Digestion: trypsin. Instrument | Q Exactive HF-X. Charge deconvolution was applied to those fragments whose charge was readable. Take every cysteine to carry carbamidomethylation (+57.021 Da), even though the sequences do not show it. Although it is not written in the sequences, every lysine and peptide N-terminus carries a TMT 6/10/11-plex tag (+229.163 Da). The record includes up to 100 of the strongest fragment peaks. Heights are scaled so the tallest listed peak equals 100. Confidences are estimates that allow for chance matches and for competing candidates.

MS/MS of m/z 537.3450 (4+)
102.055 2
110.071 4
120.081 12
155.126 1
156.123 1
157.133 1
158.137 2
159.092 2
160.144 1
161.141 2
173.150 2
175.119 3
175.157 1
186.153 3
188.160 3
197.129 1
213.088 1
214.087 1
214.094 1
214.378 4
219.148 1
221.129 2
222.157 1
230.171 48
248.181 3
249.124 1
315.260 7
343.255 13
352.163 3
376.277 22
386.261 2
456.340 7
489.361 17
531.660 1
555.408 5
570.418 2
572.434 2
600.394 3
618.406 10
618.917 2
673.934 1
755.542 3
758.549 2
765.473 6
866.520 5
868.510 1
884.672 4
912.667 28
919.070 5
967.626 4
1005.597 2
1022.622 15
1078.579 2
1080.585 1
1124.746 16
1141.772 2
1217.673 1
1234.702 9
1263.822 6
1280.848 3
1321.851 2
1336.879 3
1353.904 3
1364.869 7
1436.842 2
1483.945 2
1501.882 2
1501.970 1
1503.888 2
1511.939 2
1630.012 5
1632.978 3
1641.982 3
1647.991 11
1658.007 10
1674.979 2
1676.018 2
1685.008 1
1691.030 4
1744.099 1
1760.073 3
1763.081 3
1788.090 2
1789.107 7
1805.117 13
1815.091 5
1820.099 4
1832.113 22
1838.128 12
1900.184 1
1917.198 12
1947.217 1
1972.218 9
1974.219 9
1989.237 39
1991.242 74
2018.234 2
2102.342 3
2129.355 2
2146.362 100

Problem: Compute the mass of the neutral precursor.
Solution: 2145.351 Da = 4 × (m/z − 1.00728).

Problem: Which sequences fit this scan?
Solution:
1. ILVKPDRTFEIK (99%)

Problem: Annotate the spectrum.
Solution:
  102.055 immonium E
  120.081 immonium F
  230.171 intact tag
  315.260 a1
  343.255 b1
  376.277 y1
  456.340 b2
  489.361 y2
  555.408 b3
  570.418 int LVK
  600.394 y3-H2O
  618.406 y3
  765.473 y4
  866.520 y5
  884.672 a4
  912.667 b4
  1005.597 y6-NH3
  1022.622 y6
  1124.746 b6
  1217.673 y8-NH3
  1234.702 y8
  1263.822 b7-NH3
  1280.848 b7
  1364.869 b8-NH3
  1511.939 b9-NH3
  1630.012 a10
  1658.007 b10
  1691.030 y10
  2146.362 p